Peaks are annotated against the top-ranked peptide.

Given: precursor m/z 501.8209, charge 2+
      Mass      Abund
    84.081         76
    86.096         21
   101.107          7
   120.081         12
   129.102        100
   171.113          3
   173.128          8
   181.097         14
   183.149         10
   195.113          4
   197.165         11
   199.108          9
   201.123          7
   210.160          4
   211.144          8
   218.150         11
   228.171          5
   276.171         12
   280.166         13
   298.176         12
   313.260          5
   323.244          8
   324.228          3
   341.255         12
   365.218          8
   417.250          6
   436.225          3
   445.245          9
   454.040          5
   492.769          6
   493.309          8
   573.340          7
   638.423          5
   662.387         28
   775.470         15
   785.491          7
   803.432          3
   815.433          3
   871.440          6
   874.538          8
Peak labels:
| m/z | ion |
|---|---|
| 218.150 | y2 +KA |
| 365.218 | y3 +F |
| 662.387 | y6 +PTV |
| 775.470 | y7 +I |
| 874.538 | y8 +V |
| 228.171 | b2 +KV |
| 341.255 | b3 +I |
| 638.423 | b6 +PTV |
| 785.491 | b7 +F |
| 201.123 | y2-NH3 |
| 210.160 | b2-H2O |
| 211.144 | b2-NH3 |
| 323.244 | b3-H2O |
| 324.228 | b3-NH3 |
| 101.107 | a1 |
| 313.260 | a3 |
| 493.309 | precursor-NH3(2+) |
| 280.166 | internal PTV-H2O |
| 298.176 | internal PTV |
| 445.245 | internal PTVF |
| 573.340 | internal PTVFK |
| 84.081 | immonium K-NH3 |
| 86.096 | immonium L/I |
| 120.081 | immonium F |
Peptide call: KVIPTVFKA [99%]
PTMs: none; Chemical formula: C49H83N11O11; Calculated mass: 1001.6274 Da; Mass error: -0.1 ppm; Bonds covered: 5 of 8; Measured neutral mass: 1001.627 Da

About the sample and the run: Biological source: Homo sapiens. Sample details: run type: fraction series; strain: SK-N-MC expressing HLA-A*02:01; material: cells; health: Ewing sarcoma; treatment: interferon gamma; dose: 100 IU/mL; time: 24 h; extract: HLA class I peptides (bb7.2 immunoprecipitation); fraction: 9. These are peptides measured without any protease digest. Instrument: Orbitrap Fusion, HCD.